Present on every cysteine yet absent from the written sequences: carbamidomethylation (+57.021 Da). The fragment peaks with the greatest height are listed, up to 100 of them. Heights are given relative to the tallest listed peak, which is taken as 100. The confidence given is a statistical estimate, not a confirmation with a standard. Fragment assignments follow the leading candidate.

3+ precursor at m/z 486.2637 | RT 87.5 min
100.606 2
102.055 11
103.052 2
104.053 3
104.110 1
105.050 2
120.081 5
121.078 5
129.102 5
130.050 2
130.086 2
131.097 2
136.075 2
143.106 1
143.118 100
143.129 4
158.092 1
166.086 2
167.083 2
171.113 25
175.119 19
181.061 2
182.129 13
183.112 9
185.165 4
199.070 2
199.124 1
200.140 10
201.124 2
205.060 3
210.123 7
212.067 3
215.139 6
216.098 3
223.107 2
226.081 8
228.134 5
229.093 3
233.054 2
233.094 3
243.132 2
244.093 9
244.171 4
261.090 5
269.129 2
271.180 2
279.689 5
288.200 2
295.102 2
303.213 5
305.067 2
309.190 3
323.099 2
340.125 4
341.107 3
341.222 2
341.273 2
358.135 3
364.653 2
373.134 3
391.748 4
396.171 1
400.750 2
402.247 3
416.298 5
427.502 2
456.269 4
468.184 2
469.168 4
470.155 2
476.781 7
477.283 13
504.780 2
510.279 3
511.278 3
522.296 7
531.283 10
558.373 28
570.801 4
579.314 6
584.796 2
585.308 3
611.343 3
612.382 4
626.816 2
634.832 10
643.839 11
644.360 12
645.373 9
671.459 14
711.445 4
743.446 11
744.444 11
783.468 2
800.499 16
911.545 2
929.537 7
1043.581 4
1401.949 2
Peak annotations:
102.055,imm(E)
143.118,a2
158.092,y1-NH3
171.113,b2
175.119,y1
200.140,y3-NH3²⁺
215.139,int LE-CO
216.098,int EN-CO
226.081,int EN-H2O
229.093,int NN
243.132,int LE
244.093,int EN
244.171,y4²⁺
271.180,y5-NH3²⁺
279.689,y5²⁺
303.213,y2
340.125,int ENN-H2O
358.135,int ENN
373.134,int NEE
391.748,y7-H2O²⁺
400.750,y7²⁺
416.298,y3
456.269,y8-H2O²⁺
522.296,y9²⁺
558.373,y5
570.801,y10-NH3²⁺
579.314,y10²⁺
634.832,y11-H2O²⁺
643.839,y11²⁺
671.459,y6
783.468,y7-NH3
800.499,y7
929.537,y8
1043.581,y9
Peptide call: GLENNEEIAALKR, probability 99%
Modified residues: none
Monoisotopic mass: 1455.7682 Da
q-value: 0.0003
Protein's organism: Physcomitrium patens
Residues the ladder does not order: G1-L2

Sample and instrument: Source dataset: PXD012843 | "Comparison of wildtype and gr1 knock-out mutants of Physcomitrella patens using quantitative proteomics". Sample origin: Physcomitrium patens. Digested with trypsin. Setup: Q Exactive, HCD.